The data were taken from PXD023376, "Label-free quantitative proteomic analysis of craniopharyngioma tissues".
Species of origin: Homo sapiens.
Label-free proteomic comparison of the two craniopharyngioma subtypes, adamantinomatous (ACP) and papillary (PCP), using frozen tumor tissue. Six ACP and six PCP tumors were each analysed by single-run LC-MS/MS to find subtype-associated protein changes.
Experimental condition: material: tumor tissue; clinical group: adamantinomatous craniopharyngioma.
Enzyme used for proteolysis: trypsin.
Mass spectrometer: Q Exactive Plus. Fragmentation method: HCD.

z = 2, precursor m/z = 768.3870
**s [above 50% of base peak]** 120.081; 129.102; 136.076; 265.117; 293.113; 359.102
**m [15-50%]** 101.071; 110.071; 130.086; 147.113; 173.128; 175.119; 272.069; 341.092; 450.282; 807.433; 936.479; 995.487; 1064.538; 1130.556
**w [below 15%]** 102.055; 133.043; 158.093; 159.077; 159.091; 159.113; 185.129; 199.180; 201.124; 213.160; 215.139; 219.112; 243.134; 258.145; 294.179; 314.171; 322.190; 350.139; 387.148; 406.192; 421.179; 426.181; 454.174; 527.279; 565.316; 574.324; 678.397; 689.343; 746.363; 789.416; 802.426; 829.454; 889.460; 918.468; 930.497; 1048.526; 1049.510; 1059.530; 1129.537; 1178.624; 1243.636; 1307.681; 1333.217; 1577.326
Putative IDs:
- YELAEQLDNIAEK (99%)
Molecular formula: C67H106N16O25
Bonds covered: 8 of 12
Protein match: Collagen alpha-3(VI) chain (COL6A3, P12111)
Taxon: Homo sapiens
Neutral mass: 1534.759 Da
Specificity: one end was not made by the enzyme
Order not fixed by the main ion series: Y1-E2, N9-E12
Fragment annotation: 147.11 is y1; 574.32 is y5; 689.34 is y6; 802.43 is y7; 930.50 is y8; 1059.53 is y9; 1130.56 is y10; 1243.64 is y11; 293.11 is b2; 406.19 is b3; 129.10 is y1-H2O; 130.09 is y1-NH3; 258.15 is y2-H2O; 265.12 is a2; 314.17 is int(ELA); 101.07 is immonium Q; 102.06 is immonium E; 136.08 is immonium Y